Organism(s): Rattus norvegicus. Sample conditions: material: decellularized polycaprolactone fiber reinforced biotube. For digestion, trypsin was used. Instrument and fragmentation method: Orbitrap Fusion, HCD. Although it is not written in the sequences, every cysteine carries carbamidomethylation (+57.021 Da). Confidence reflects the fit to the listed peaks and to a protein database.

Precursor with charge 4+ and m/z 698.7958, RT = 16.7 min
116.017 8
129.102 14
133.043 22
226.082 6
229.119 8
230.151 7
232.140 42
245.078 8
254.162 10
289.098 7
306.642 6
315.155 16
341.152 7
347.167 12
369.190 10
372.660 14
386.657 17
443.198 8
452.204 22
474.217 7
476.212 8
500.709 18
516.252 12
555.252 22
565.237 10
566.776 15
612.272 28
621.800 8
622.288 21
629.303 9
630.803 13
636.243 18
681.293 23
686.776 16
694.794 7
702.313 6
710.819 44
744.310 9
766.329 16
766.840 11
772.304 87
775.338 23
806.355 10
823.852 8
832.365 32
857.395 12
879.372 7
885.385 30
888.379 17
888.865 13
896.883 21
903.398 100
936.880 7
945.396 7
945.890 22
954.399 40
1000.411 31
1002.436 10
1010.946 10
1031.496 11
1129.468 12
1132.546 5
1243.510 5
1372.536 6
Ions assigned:
- 133.043: immonium C(cam)
- 229.119: internal ID
- 230.151: internal TK
- 232.140: y2
- 245.078: internal DE
- 254.162: b2
- 289.098: internal CQ
- 306.642: b6^2+
- 347.167: y3
- 369.190: b3
- 386.657: b7^2+
- 443.198: b8^2+
- 452.204: y8^2+
- 474.217: y12^3+
- 476.212: y4
- 500.709: b9^2+
- 516.252: y9^2+
- 555.252: b5
- 565.237: b10^2+
- 566.776: y10^2+
- 612.272: b6
- 621.800: y11-H2O^2+
- 622.288: y11-NH3^2+
- 630.803: y11^2+
- 636.243: y5
- 686.776: b12^2+
- 702.313: y12-NH3^2+
- 710.819: y12^2+
- 744.310: a7
- 766.329: y13-H2O^2+
- 766.840: y13-NH3^2+
- 772.304: b7
- 775.338: y13^2+
- 806.355: y7
- 823.852: y14-NH3^2+
- 832.365: y14^2+
- 857.395: a8
- 879.372: y23^3+
- 885.385: b8
- 888.379: y15-NH3^2+
- 896.883: y15^2+
- 903.398: y8
- 936.880: b16-NH3^2+
- 945.396: b16^2+
- 945.890: y16-NH3^2+
- 954.399: y16^2+
- 1000.411: b9
- 1002.436: y17-NH3^2+
- 1010.946: y17^2+
- 1031.496: y9
- 1129.468: b10
- 1132.546: y10
- 1243.510: b11
- 1372.536: b12
Peptide call: RPDGEGCIDENECQTKPGICEN(+0.98)GR
How sure: 99%
Other candidates: none in contention
Chemical formula: C108H174N36O45S3 | Monoisotopic mass: 2791.1596 Da | Precursor error: -2.0 ppm | Explained intensity: 89% | From protein: Fibrillin-1 (Fbn1, A6HPX0) | Location: 2284-2307 | Organism: Rattus norvegicus | Stretches of unproven order: G4-E5, G18-I19, G23-R24